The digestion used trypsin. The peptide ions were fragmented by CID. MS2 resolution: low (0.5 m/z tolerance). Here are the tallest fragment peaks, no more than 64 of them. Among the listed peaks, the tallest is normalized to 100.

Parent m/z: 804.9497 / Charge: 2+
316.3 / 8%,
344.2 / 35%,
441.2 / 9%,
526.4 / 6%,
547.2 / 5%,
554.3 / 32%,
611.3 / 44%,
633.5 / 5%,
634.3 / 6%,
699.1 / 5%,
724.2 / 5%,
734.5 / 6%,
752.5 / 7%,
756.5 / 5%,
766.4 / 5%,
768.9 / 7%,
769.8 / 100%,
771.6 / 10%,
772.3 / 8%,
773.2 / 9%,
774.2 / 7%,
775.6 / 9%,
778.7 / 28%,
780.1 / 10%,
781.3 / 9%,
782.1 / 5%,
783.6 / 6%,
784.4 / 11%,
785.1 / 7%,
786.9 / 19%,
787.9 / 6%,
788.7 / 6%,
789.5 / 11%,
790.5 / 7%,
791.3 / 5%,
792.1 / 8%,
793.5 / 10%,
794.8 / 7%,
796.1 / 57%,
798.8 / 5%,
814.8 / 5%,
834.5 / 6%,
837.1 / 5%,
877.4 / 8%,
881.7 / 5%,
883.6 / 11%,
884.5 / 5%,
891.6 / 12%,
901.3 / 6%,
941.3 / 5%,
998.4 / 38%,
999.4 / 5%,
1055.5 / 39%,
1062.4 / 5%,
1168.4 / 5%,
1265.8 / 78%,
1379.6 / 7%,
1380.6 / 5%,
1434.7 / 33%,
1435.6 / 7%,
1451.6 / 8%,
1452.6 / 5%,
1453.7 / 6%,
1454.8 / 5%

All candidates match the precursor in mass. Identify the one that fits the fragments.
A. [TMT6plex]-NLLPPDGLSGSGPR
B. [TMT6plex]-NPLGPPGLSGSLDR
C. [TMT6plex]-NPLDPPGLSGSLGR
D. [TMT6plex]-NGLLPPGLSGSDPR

Answer: B
Matches among the b and y ions: 4 for A, 14 for B, 9 for C and 6 for D.

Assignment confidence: 0.99
Annotation:
- 547.2: y(5)
- 634.3: y(6)
- 998.4: y(10)
- 1055.5: y(11)
- 1265.8: y(13)
- 633.5: y(13)^2+
- 344.2: b(1)
- 441.2: b(2)
- 554.3: b(3)
- 611.3: b(4)
- 1434.7: b(13)
- 316.3: a(1)
- 526.4: a(3)
- 834.5: a(7)
- 796.1: parent-H2O^2+
- 999.4: y(10) isotope
- 1435.6: b(13) isotope